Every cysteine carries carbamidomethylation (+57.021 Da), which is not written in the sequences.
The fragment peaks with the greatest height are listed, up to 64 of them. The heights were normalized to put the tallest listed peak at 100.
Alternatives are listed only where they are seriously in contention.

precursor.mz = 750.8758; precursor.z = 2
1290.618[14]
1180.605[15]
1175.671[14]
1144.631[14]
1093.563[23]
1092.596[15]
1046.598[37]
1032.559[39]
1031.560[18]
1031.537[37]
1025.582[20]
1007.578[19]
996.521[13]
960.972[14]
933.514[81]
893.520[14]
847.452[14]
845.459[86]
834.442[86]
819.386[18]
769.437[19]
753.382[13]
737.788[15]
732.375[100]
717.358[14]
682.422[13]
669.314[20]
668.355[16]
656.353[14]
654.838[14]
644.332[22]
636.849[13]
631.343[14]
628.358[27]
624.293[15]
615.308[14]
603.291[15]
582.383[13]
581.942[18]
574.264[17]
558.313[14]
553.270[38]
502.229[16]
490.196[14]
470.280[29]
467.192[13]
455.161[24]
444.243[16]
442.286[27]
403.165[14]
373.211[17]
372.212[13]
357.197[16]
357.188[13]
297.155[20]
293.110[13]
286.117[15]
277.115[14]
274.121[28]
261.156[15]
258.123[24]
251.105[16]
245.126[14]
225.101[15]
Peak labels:
  225.101 b2
  277.115 y2-18
  403.165 internal LCE
  455.161 y3
  502.229 internal VLCE
  553.270 b5
  834.442 b8
  933.514 b9
  1046.598 b10
Assignment: HSITNPLAVLCEF, leaning

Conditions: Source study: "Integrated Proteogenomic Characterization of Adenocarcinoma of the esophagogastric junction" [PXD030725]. Taxonomy: Homo sapiens. The sample: material: esophagogastric junction tissue. enzyme=trypsin. Data acquired on autoflex.